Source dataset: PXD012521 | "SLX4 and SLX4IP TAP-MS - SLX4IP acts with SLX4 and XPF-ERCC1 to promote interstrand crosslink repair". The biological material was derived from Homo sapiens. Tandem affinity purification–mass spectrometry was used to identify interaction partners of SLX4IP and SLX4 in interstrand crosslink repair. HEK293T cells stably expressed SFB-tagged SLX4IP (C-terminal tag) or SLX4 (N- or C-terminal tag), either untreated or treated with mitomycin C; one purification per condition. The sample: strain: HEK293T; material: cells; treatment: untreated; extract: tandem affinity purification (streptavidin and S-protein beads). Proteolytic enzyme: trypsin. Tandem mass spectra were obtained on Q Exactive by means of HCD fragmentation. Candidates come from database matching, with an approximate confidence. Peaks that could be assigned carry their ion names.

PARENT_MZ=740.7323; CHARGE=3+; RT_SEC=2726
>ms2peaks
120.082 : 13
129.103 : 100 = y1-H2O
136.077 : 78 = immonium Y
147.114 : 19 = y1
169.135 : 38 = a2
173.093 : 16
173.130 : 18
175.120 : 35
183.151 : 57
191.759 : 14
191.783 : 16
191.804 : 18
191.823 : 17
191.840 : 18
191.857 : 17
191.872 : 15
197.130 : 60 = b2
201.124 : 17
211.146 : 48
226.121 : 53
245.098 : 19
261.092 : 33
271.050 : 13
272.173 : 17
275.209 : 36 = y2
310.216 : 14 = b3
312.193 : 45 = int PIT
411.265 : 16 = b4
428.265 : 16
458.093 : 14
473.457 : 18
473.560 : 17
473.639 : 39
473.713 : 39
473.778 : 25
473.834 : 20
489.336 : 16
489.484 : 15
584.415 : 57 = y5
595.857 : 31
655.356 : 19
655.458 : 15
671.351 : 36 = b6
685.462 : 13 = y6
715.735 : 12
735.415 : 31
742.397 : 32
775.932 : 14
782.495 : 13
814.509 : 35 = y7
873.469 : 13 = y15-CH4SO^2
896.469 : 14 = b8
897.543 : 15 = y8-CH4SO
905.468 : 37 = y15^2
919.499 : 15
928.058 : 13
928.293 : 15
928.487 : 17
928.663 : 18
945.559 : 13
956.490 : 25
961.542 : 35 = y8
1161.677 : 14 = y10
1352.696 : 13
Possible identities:
1) VPITPM[Dioxidation]PQYSIM[Oxidation]ETPVLKK [85%]
Modified residues: dioxidation on M6 and oxidation on M12; Calculated mass: 2219.1582 Da; Precursor error: +7.6 ppm; Cleavages seen: 12 of 18; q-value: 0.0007; Source protein: Structure-specific endonuclease subunit SLX4 (SLX4, Q8IY92); Residues: 1558-1576; Observed mass: 2219.175 Da; Residues the ladder does not order: V1-P2, P5-M6, P7-Q8, S10-I11, P15-L17